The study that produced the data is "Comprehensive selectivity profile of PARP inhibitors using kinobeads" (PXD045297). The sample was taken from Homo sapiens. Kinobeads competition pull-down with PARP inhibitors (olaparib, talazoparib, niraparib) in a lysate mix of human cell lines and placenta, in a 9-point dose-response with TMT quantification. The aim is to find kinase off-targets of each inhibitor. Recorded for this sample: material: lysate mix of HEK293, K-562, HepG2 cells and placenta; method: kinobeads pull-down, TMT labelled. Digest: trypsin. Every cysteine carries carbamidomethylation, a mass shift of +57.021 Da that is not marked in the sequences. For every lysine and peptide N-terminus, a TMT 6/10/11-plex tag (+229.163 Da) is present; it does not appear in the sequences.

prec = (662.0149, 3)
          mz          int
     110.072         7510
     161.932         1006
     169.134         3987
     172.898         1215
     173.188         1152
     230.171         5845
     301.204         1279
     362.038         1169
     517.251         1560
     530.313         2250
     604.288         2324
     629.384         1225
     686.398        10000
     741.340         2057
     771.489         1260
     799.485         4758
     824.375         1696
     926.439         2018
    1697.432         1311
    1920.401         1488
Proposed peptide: AQTVGLPVTM[+15.9949]HSPNMR
P(correct): 0.99
Calculated monoisotopic mass: 1983.0233 Da
Mass error: -0.2 ppm
Backbone bonds with an ion: 8 of 15
Taxon: Homo sapiens
Peak identities: 110.072 imm(H); 230.171 cleaved tag; 301.204 b1; 517.251 y4; 530.313 b3; 604.288 y5; 629.384 b4; 686.398 b5; 741.340 y6; 771.489 a6; 799.485 b6; 824.375 y7-64